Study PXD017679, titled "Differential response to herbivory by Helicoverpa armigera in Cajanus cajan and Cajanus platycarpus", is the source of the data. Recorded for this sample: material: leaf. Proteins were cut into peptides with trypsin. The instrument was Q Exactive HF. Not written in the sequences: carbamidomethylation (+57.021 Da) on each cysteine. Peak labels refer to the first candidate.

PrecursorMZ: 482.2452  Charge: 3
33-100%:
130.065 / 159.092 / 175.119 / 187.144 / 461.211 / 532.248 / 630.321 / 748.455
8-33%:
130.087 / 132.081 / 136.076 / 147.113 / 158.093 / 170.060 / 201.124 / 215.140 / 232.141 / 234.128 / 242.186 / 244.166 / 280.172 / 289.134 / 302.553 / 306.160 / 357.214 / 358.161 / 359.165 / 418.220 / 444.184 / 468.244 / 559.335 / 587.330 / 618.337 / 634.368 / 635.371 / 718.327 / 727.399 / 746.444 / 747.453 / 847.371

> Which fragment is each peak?
532.248 = y5, 159.092 = imm. W, 461.211 = y4, 175.119 = y1, 718.327 = y6, 727.399 = b6, 158.093 = y1-NH3, 242.186 = b2, 357.214 = b3, 847.371 = y7, 444.184 = y4-NH3

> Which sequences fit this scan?
1. LKDLQEWAGNDR (confidence 0.99)

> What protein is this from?
Pyrroline-5-carboxylate reductase (KK1_032072, A0A151RUX3), residues 110 to 121.

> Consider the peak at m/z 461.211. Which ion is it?
That's y4 at m/z 461.211, in other words the last 4 residues (GNDR), charge 1+.

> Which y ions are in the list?
y1, y4, y5, y6 and y7.

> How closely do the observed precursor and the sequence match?
With a calculated m/z of 482.2442, the error comes to +2.2 ppm.